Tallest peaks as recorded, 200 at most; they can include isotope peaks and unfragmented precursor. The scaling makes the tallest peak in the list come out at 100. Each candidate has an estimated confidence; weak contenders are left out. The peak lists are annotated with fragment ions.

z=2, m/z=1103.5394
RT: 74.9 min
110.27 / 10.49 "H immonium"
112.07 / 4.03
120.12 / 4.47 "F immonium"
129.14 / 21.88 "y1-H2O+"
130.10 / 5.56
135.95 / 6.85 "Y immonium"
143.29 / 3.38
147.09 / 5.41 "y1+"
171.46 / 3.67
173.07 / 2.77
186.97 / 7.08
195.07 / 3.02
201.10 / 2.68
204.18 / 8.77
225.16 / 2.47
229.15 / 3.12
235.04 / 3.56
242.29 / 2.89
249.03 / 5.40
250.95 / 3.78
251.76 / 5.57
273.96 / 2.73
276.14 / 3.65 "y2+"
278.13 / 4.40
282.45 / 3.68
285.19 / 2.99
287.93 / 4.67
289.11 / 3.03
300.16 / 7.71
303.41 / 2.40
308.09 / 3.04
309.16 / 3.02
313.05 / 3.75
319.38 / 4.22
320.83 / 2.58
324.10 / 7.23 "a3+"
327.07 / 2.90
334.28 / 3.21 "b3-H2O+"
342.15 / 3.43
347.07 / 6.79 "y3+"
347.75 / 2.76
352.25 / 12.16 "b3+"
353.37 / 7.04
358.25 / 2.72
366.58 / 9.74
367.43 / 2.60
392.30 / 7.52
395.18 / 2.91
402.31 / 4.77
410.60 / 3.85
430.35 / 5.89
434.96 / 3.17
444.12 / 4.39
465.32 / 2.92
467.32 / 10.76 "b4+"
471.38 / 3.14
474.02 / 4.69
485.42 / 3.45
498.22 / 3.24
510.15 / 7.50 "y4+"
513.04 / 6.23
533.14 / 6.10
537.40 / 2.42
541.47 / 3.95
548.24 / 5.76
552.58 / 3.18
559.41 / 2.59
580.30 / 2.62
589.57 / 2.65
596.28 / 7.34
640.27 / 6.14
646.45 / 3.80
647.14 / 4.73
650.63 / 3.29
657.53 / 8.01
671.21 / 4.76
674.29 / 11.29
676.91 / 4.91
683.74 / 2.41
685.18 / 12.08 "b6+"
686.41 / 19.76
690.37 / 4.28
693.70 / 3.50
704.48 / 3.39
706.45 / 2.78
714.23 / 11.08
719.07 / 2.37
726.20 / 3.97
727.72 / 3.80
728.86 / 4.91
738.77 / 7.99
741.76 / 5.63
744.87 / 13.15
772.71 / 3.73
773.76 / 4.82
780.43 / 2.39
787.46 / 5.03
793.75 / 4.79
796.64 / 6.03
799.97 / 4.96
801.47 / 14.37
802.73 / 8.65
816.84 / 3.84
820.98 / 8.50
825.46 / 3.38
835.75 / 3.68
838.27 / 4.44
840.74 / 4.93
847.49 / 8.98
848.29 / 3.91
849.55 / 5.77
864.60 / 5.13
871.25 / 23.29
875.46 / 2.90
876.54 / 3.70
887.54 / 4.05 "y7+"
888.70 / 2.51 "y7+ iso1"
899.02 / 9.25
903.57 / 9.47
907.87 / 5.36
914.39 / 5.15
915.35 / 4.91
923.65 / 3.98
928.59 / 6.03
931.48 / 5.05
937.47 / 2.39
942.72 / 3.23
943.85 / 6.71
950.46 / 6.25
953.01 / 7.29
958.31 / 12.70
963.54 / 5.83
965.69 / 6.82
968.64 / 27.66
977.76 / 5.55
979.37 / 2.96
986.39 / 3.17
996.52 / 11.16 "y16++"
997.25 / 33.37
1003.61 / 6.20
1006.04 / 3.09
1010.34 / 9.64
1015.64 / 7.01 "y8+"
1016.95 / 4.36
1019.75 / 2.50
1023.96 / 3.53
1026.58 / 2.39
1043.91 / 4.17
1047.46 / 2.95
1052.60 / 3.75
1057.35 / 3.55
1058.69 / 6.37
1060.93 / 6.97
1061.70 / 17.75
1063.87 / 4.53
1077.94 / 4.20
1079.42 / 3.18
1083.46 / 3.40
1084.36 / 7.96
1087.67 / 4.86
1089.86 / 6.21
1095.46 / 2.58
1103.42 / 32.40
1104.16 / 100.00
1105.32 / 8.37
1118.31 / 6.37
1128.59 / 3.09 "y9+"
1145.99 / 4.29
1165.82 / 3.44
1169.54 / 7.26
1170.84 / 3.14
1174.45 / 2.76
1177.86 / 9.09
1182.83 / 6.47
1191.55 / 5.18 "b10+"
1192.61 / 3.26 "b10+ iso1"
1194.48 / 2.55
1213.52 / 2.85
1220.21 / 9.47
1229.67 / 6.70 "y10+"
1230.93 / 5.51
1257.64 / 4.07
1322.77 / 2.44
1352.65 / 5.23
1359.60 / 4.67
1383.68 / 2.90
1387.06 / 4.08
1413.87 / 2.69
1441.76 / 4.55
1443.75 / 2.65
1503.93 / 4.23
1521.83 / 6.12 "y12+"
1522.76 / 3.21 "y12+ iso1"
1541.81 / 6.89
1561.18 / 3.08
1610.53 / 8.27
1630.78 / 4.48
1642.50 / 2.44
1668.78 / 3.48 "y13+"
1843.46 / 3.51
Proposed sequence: TLHDAFYETLKDVYYAEK
Confidence: 0.99
PTMs: none; Molecular formula: C103H148N22O32; Error: +0.6 ppm; Bond coverage: 13 of 17; Precursor neutral mass: 2205.064 Da

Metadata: Sampled organism(s): Methylorubrum extorquens PA1. Conditions of this sample: strain: PA1; material: bacterial cells; setting: in planta (Arabidopsis thaliana phyllosphere). Enzyme: trypsin. The mass spectrometer used was Orbitrap Fusion, with HCD as the fragmentation method. Fragment tolerance: 0.5 m/z.